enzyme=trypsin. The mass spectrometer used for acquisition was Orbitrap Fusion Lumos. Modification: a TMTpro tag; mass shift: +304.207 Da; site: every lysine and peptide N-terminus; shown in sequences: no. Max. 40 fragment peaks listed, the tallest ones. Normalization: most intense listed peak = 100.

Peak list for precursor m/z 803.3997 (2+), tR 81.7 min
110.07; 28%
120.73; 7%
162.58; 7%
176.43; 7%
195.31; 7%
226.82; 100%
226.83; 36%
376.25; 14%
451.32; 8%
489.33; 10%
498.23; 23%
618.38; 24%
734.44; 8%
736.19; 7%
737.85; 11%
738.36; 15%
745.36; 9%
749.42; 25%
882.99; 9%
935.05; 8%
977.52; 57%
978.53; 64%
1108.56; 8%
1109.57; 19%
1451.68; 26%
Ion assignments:
| m/z | ion |
|---|---|
| 498.23 | y5 |
| 376.25 | b1 |
| 489.33 | b2 |
| 618.38 | b3 |
| 749.42 | b4 |
| 977.52 | b6 |
| 1108.56 | b7 |
| 737.85 | b11++ |
| 110.07 | immonium H |
| 738.36 | b11++ isotope |
| 978.53 | b6 isotope |
ID: ALEMIDMHGGDL
Posterior probability: 0.99
Other contenders: n/a
Modifications: only the fixed ones
Molecular formula: C62[13C]7H113N15[15N]2O22S2
Monoisotopic mass: 1604.7863 Da
Precursor mass error: -0.9 ppm
Matched intensity: 52%
Cleavages seen: 7 of 11
Neutral mass: 1604.785 Da
Stretches of unproven order: I5-D6, H8-D11